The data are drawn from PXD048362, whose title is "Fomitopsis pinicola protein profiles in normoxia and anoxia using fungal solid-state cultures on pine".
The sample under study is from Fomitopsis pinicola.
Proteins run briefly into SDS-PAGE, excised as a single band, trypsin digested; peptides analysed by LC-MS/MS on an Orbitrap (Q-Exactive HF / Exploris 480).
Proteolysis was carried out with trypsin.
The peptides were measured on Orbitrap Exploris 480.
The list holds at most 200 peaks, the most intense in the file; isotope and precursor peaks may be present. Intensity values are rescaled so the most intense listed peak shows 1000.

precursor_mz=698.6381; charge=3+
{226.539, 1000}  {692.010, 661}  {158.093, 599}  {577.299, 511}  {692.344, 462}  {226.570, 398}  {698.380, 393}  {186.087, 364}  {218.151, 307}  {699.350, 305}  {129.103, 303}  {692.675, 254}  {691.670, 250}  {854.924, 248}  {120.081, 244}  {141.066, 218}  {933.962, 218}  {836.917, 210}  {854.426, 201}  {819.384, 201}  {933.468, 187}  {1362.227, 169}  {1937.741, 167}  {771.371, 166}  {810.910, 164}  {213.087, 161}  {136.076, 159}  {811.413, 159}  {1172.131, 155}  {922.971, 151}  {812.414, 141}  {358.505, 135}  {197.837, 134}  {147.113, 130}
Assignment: NANDAAFAQSAM[Oxidation]DGHPFDAK (confidence 0.90)
Calculated monoisotopic mass: 2092.8909 Da | Backbone bonds with an ion: 5 of 19 | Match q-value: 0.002 | Protein match: Eukaryotic translation initiation factor 3 subunit B (PRT1, S8E830) | Observed mass: 2092.892 Da | Order not shown by the fragments: N1-A2, N3-D13, G14-H15, P16-D18
Peak labels: Imm-F (120.08); y1-H2O (129.10); y1 (147.11); a2 (158.09); b2 (186.09); y2 (218.15); y5 (577.30); y7 (771.37)